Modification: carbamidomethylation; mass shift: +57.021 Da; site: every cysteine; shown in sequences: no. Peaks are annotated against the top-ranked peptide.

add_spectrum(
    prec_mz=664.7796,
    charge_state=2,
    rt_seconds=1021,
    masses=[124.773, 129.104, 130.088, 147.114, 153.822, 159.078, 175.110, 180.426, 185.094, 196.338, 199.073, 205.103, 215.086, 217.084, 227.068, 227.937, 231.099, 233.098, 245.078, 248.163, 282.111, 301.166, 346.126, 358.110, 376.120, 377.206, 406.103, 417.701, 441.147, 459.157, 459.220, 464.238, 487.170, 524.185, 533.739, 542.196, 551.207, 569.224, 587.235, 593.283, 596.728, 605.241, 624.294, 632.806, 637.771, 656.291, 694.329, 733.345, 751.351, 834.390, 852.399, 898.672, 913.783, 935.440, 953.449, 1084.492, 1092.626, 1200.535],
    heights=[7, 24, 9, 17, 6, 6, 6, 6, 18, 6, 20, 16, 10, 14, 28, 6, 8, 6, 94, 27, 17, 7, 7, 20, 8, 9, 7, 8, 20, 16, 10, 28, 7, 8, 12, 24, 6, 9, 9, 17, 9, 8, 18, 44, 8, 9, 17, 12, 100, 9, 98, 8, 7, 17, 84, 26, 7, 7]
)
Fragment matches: y7+ = 751.35, y8+ = 852.40, b2+ = 245.08, y9+ = 953.45, y4+ = 464.24, b2-H2O+ = 227.07, y2+ = 248.16, y10+ = 1084.49, y1-H2O+ = 129.10, b3-H2O+ = 358.11, y1+ = 147.11, y6+ = 694.33, y5+ = 593.28, y9-H2O+ = 935.44, b4-H2O+ = 459.16, int(MT-CO) = 205.10, a2+ = 217.08, y10-H2O++ = 533.74, y7-H2O+ = 733.35, int(MT-H2O) = 215.09, y3+ = 377.21, y8-H2O+ = 834.39, y1-NH3+ = 130.09, y8-H2O++ = 417.70, int(TE) = 231.10, b3+ = 376.12, int(ESE) = 346.13, int(TG) = 159.08, int(MT) = 233.10
Peptide: EDMTTGTESETK
Confidence in the match: 99%
Other candidates: nothing close
Theoretical neutral mass: 1327.5449 Da
Mass error: -0.2 ppm
Explained intensity: 70%
Bond coverage: 10 of 11
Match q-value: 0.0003
Neutral mass: 1327.545 Da
Specificity: one end was not made by the enzyme

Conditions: Cleaved with trypsin. Measured on Orbitrap Exploris 480 (HCD).